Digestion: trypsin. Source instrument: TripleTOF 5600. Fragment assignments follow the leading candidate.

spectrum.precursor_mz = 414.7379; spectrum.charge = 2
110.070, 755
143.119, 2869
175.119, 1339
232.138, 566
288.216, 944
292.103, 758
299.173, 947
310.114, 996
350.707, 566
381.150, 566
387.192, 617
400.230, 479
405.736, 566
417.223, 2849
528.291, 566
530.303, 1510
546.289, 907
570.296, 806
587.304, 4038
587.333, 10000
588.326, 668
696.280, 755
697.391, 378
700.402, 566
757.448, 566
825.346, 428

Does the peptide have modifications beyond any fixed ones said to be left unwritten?
No, nothing to report.

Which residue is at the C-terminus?
That is arginine (R).

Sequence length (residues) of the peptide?
Peptide length = 9 residues.

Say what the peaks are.
m/z 175.119: y1
m/z 232.138: y2
m/z 417.223: y4
m/z 530.303: y5
m/z 587.333: y6
m/z 700.402: y7
m/z 350.707: y7 2+
m/z 299.173: b4
m/z 570.296: y6-NH3
m/z 405.736: prec-H2O 2+

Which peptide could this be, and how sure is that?
1) AGIGINAGR | 99%

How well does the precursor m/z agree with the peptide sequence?
Theory gives m/z 414.7380; the error is then -0.1 ppm.

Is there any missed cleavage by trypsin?
No missed cleavages.